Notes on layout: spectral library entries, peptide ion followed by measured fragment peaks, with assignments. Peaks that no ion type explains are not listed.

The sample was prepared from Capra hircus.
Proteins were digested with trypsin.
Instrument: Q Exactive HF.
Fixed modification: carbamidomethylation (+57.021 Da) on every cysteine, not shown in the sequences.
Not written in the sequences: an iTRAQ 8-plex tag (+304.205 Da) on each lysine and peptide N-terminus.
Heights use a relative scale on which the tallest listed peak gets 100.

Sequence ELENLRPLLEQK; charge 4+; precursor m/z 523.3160
x:101.071; h:34; assignment:imm. Q
x:102.055; h:100; assignment:imm. E
x:406.258; h:10; assignment:a1
x:434.251; h:97; assignment:b1
x:451.314; h:92; assignment:y1
x:530.307; h:57; assignment:b6++
x:547.336; h:30; assignment:b2
x:562.345; h:31; assignment:y2-NH3
x:578.835; h:15; assignment:b7++
x:635.375; h:54; assignment:b8++
x:676.383; h:15; assignment:b3
x:691.919; h:21; assignment:b9++
x:708.426; h:10; assignment:y3
x:756.436; h:11; assignment:b10++
x:790.418; h:15; assignment:b4
Confidence: 0.99

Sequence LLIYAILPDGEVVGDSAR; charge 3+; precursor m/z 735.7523
x:112.087; h:2; assignment:imm. R-NH3
x:136.076; h:84; assignment:imm. Y
x:158.093; h:4; assignment:y1-NH3
x:175.119; h:21; assignment:y1
x:185.092; h:9; assignment:PD-CO internal
x:207.113; h:3; assignment:YA-CO internal
x:213.087; h:15; assignment:PD internal
x:235.109; h:4; assignment:YA internal
x:246.156; h:4; assignment:y2
x:270.109; h:15; assignment:PDG internal
x:272.123; h:2; assignment:VGD internal
x:286.140; h:4; assignment:GEV internal
x:302.098; h:6; assignment:DGE internal
x:316.162; h:3; assignment:y3-NH3
x:333.188; h:41; assignment:y3
x:390.298; h:5; assignment:a1
x:399.152; h:22; assignment:PDGE internal
x:401.165; h:2; assignment:DGEV internal
x:418.293; h:51; assignment:b1
x:431.191; h:3; assignment:y4-NH3
x:448.216; h:3; assignment:y4
x:488.212; h:3; assignment:y5-NH3
x:498.220; h:9; assignment:PDGEV internal
x:503.384; h:9; assignment:a2
x:505.237; h:18; assignment:y5
x:531.377; h:81; assignment:b2
x:551.267; h:2; assignment:y11++
x:597.285; h:3; assignment:PDGEVV internal
x:604.304; h:20; assignment:y6
x:616.468; h:8; assignment:a3
x:644.461; h:100; assignment:b3
x:703.373; h:19; assignment:y7
x:779.532; h:7; assignment:a4
x:807.525; h:53; assignment:b4
x:832.423; h:4; assignment:y8
x:850.568; h:5; assignment:a5
x:878.562; h:62; assignment:b5
x:889.438; h:42; assignment:y9
x:987.452; h:3; assignment:y10-NH3
x:991.655; h:12; assignment:b6
x:1004.468; h:18; assignment:y10
x:1083.505; h:4; assignment:y11-H2O
x:1084.501; h:4; assignment:y11-NH3
x:1101.517; h:58; assignment:y11
x:1214.606; h:5; assignment:y12
Confidence: 0.99

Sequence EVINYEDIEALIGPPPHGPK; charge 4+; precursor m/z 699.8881
x:102.055; h:39; assignment:imm. E
x:110.072; h:42; assignment:imm. H
x:127.087; h:50; assignment:GP-CO internal
x:136.076; h:80; assignment:imm. Y
x:155.082; h:52; assignment:GP internal
x:201.087; h:21; assignment:EA internal
x:305.209; h:16; assignment:whole tag
x:314.169; h:14; assignment:IEA internal
x:358.160; h:30; assignment:EDI internal
x:371.729; h:27; assignment:y4++
x:408.141; h:27; assignment:YED internal
x:420.252; h:27; assignment:y5++
x:434.251; h:90; assignment:b1
x:451.313; h:20; assignment:y1
x:468.780; h:99; assignment:y6++
x:486.248; h:16; assignment:PPPHG internal
x:517.307; h:74; assignment:y7++
x:522.184; h:17; assignment:NYED internal
x:533.320; h:94; assignment:b2
x:545.818; h:53; assignment:y8++
x:548.370; h:51; assignment:y2
x:605.387; h:56; assignment:y3
x:646.401; h:70; assignment:b3
x:742.447; h:27; assignment:y4
x:760.446; h:100; assignment:b4
x:839.501; h:47; assignment:y5
x:923.512; h:31; assignment:b5
x:936.559; h:43; assignment:y6
x:1052.555; h:22; assignment:b6
x:1090.630; h:18; assignment:y8
x:1167.576; h:100; assignment:b7
Confidence: 0.99

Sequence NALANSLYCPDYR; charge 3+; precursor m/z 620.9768
x:133.043; h:21; assignment:imm. C(cam)
x:136.076; h:100; assignment:imm. Y
x:158.092; h:6; assignment:y1-NH3
x:175.119; h:32; assignment:y1
x:186.088; h:6; assignment:AN internal
x:213.088; h:7; assignment:PD internal
x:305.209; h:14; assignment:whole tag
x:321.157; h:8; assignment:y2-NH3
x:338.182; h:66; assignment:y2
x:419.252; h:30; assignment:b1
x:462.297; h:13; assignment:a2
x:490.289; h:64; assignment:b2
x:533.232; h:6; assignment:y4-NH3
x:550.260; h:11; assignment:y4
x:603.375; h:32; assignment:b3
x:674.412; h:19; assignment:b4
x:710.288; h:14; assignment:y5
x:788.452; h:9; assignment:b5
x:857.471; h:9; assignment:b6-H2O
x:873.350; h:21; assignment:y6
Confidence: 0.99

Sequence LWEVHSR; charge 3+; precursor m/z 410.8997
x:102.055; h:18; assignment:imm. E
x:110.071; h:44; assignment:imm. H
x:112.087; h:3; assignment:imm. R-NH3
x:158.092; h:5; assignment:y1-NH3
x:159.092; h:100; assignment:imm. W
x:175.119; h:21; assignment:y1
x:191.104; h:3; assignment:y3-H2O++
x:200.109; h:20; assignment:y3++
x:225.099; h:10; assignment:HS internal
x:237.135; h:12; assignment:VH internal
x:245.126; h:4; assignment:y2-NH3
x:262.151; h:22; assignment:y2
x:316.130; h:3; assignment:WE internal
x:348.167; h:4; assignment:EVH-H2O internal
x:366.180; h:5; assignment:EVH internal
x:381.199; h:2; assignment:y3-H2O
x:382.183; h:12; assignment:y3-NH3
x:390.297; h:9; assignment:a1
x:398.689; h:5; assignment:y6-NH3++
x:399.210; h:27; assignment:y3
x:418.293; h:47; assignment:b1
x:481.254; h:3; assignment:y4-NH3
x:498.278; h:24; assignment:y4
x:576.377; h:6; assignment:a2
x:609.311; h:8; assignment:y5-H2O
x:610.300; h:3; assignment:y5-NH3
x:627.320; h:23; assignment:y5
x:733.416; h:4; assignment:b3
x:813.400; h:8; assignment:y6
Confidence: 0.99